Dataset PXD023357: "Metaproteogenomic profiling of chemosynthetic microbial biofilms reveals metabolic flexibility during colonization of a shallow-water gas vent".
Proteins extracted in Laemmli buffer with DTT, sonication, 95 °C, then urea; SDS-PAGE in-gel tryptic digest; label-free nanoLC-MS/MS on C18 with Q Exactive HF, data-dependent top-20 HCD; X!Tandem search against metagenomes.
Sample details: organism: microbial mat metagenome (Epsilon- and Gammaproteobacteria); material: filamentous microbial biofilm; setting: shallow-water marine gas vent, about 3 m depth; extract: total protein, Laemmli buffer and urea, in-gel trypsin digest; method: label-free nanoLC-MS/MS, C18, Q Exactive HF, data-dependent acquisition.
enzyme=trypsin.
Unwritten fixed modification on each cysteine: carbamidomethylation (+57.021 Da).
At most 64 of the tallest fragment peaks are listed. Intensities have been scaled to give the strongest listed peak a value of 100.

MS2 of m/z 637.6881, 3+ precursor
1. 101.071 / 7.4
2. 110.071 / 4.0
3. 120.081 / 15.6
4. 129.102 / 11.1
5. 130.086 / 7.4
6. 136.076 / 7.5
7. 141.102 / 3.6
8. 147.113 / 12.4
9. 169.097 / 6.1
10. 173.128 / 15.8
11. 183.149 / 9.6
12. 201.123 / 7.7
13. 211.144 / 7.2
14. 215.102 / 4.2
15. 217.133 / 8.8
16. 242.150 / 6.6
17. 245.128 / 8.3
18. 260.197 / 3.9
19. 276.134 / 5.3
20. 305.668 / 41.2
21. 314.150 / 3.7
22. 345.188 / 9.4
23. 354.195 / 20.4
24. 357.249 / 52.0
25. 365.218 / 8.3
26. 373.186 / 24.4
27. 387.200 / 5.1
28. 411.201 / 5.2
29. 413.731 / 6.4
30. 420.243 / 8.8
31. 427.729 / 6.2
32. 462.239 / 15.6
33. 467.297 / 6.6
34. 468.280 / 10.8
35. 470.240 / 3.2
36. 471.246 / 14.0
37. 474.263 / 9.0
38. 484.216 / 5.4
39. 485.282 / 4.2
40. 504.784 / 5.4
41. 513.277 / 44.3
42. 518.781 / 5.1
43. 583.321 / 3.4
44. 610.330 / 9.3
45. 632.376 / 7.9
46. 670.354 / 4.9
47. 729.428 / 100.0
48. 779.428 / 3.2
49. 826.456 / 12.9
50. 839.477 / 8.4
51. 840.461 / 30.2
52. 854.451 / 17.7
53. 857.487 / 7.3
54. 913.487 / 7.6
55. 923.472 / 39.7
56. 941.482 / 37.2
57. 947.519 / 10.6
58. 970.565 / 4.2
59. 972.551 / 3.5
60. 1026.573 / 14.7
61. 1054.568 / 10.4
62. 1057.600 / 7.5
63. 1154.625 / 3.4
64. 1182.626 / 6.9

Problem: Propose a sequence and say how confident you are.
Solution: TSRPAPPFSIQPFQPIK
Certainty: 0.99

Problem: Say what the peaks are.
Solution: 101.071 = imm. Q, 120.081 = imm. F, 129.102 = y1-18, 130.086 = y1-17, 141.102 = internal-PA-28, 147.113 = y1, 169.097 = internal-PA, 173.128 = internal-SI-28, 183.149 = internal-PI-28, 201.123 = internal-SI, 211.144 = internal-PI, 217.133 = internal-PF-28, 242.150 = internal-IQ, 245.128 = internal-PF, 260.197 = y2, 276.134 = internal-FQ, 305.668 = b6^2, 345.188 = b3, 354.195 = b7^2, 357.249 = y3, 365.218 = y6^2, 373.186 = internal-QPF, 427.729 = b8^2, 462.239 = b9-18^2, 467.297 = y4-18, 468.280 = y4-17, 470.240 = internal-PFQP, 471.246 = b9^2, 485.282 = a5, 513.277 = b5, 518.781 = b10-18^2, 583.321 = internal-PFQPI, 610.330 = b6, 632.376 = y5, 670.354 = internal-PPFSIQ, 729.428 = y6, 826.456 = a8, 840.461 = y7-17, 854.451 = b8, 857.487 = y7, 913.487 = a9, 923.472 = b9-18, 941.482 = b9, 970.565 = y8, 1026.573 = a10, 1054.568 = b10, 1057.600 = y9, 1154.625 = a11, 1182.626 = b11

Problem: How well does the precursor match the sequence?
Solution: The deviation from the calculated m/z of 637.6877 is +0.6 ppm.

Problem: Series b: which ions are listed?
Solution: b3, b5, b6, b7, b8, b9, b10 and b11.

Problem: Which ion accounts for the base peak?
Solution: Ion: y6. m/z: 729.428. Corresponds to the last 6 residues (PFQPIK), charge 1+.